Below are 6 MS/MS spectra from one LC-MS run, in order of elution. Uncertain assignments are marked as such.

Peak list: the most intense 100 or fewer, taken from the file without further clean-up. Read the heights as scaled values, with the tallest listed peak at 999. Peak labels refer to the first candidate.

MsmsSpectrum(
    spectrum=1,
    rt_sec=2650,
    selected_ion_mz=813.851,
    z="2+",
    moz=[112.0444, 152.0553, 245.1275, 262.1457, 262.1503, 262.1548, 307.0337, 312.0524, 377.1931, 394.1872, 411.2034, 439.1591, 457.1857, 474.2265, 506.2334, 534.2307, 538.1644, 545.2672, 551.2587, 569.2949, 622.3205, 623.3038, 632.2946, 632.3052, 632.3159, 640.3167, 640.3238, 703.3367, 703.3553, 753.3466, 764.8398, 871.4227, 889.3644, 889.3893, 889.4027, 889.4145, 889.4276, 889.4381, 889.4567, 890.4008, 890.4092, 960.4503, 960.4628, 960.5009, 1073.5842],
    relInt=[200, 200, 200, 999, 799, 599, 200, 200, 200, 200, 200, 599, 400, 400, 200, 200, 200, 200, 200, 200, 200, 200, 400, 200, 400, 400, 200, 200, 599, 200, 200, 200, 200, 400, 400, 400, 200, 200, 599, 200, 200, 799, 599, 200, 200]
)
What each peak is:
ion	m/z
y2	262.1503
y4	474.2265
y5	545.2672
y6	632.2946
y7	703.3367
y9	889.4027
y10	960.4503
y2-NH3	245.1275
b8-H3PO4	640.3167
p-H3PO4++	764.8398
Peptide: S[Phospho]ASGGNLAGEASAPDSR, 0.55; SAS[Phospho]GGNLAGEASAPDSR, 0.35
The fragments leave the site open.
Species: Chlamydomonas reinhardtii

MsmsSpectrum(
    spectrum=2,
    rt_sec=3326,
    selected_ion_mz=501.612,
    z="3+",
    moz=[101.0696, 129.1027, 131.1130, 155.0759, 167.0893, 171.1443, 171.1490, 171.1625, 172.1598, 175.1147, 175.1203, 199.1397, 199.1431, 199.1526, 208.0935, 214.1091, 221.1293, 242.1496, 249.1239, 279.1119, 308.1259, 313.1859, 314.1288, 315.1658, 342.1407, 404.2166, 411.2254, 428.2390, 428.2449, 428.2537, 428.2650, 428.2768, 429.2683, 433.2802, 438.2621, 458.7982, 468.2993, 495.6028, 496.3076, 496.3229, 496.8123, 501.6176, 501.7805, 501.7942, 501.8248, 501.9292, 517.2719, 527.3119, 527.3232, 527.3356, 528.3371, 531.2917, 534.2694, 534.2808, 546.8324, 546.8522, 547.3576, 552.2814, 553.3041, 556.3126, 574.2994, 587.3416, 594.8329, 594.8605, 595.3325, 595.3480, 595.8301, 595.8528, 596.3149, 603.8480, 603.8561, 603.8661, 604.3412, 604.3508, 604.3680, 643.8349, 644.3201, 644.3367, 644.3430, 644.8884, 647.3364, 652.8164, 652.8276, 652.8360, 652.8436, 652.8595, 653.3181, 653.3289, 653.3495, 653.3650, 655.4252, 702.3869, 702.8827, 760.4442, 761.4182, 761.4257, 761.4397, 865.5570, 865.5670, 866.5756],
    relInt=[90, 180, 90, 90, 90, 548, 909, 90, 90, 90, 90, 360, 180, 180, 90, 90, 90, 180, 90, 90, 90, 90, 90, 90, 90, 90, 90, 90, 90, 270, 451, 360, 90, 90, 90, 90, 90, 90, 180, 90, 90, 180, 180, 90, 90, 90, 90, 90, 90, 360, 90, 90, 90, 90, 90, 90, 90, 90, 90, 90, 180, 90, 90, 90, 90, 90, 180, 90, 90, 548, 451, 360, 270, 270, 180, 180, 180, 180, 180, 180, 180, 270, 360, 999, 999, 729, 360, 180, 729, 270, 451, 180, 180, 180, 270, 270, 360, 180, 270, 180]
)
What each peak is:
ion	m/z
y1	175.1203
y4	428.2650
y5	527.3356
y6	655.4252
y8	865.5570
y8++	433.2802
y11++	595.8301
y12++	652.8360
y13++	702.3869
b2	199.1431
b3	313.1859
y10-H3PO4++	496.3076
y11-H3PO4++	546.8324
y12-H3PO4++	603.8480
y12-H2O++	643.8349
y12-NH3++	644.3201
b12-H3PO4++	587.3416
a2	171.1490
p-H2O+++	495.6028
internal VNT	315.1658
y4 M+1	429.2683
y10-H3PO4++ M+1	496.8123
y5 M+1	528.3371
y12-H2O++ M+1	644.3367
y13++ M+1	702.8827
Peptide: VVNTGS[Phospho]PIKVPVGR, 0.98
Intensity explained: 31% | Species: Chlamydomonas reinhardtii

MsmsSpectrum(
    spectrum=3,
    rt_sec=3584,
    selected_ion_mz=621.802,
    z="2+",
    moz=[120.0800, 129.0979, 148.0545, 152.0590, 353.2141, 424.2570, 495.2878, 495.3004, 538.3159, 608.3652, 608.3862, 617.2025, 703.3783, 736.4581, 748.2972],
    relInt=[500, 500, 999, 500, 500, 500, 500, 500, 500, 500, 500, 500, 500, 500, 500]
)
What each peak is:
ion	m/z
y6	748.2972
b3	353.2141
b4	424.2570
b5	495.2878
b6	608.3862
y5-H2O	617.2025
Peptide: [Gln->pyro-Glu]-QKLAALQDDEE, 0.90
Intensity explained: 38% | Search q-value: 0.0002 | Species: Chlamydomonas reinhardtii

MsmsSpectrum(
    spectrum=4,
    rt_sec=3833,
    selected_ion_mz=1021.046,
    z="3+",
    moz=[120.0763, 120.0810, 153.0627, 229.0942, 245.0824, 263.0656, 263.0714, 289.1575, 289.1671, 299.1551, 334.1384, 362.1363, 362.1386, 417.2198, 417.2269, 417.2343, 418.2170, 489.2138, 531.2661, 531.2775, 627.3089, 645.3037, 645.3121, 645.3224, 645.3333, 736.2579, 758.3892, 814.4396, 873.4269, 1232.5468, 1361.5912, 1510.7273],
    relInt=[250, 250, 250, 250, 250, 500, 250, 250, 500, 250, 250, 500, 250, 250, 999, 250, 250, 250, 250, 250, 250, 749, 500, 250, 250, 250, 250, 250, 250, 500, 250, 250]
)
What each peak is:
ion	m/z
y3	289.1575
y5	417.2198
y6	531.2661
y7	645.3037
y8	758.3892
y9	873.4269
b2	263.0714
b3	362.1386
a3	334.1384
F immonium	120.0810
Peptide: M[Oxidation]DVEEDEY[Phospho]DDSEFEDDEDLNNGAGGR, 0.55; M[Oxidation]DVEEDEYDDS[Phospho]EFEDDEDLNNGAGGR, 0.35
The fragments leave the site open.
Species: Chlamydomonas reinhardtii

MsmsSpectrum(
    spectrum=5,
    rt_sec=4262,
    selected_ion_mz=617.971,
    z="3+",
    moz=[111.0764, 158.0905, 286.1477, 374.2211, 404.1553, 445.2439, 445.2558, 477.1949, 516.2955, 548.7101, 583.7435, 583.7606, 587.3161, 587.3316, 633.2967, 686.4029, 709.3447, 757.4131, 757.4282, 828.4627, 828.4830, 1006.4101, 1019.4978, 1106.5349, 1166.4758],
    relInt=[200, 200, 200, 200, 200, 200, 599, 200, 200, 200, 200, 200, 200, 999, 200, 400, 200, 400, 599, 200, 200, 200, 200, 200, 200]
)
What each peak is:
ion	m/z
y3	374.2211
y4	445.2558
y5	516.2955
y6	587.3316
y7	686.4029
y8	757.4282
y9	828.4627
b13	1166.4758
y2-NH3	286.1477
b11-H2O	1006.4101
a2	158.0905
Peptide: NASGGSAS[Phospho]LAQAAVAAAAQR, 0.35; NAS[Phospho]GGSASLAQAAVAAAAQR, 0.25; NASGGS[Phospho]ASLAQAAVAAAAQR, 0.25
The fragments leave the site open.
Species: Chlamydomonas reinhardtii

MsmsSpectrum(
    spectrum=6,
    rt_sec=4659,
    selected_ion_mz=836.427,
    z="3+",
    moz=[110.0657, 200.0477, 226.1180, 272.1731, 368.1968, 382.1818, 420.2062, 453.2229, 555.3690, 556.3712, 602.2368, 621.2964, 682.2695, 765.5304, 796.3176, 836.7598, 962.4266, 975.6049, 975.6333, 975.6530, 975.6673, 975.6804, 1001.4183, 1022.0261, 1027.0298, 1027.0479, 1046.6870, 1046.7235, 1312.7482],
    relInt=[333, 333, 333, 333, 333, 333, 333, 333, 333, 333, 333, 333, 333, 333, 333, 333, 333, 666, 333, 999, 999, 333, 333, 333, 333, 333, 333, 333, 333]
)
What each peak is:
ion	m/z
y5	555.3690
y9	975.6333
y10	1046.6870
y20++	1027.0298
b5	368.1968
Peptide: AAGPASGGATAS[Phospho]TDEHAPLPLPVLAR, 0.25; AAGPASGGATAST[Phospho]DEHAPLPLPVLAR, 0.15; AAGPASGGAT[Phospho]ASTDEHAPLPLPVLAR, 0.15
The fragments leave the site open.

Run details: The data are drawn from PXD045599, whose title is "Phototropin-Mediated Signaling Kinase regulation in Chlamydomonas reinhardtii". The sample was obtained from Chlamydomonas reinhardtii. Phosphoproteomics of Chlamydomonas reinhardtii wild type and phototropin mutant cells to find kinases in the phototropin signaling pathway. Cells were dark acclimated and then exposed to blue light. The peptides result from digestion with trypsin. The mass spectrometer used for acquisition was TripleTOF 5600.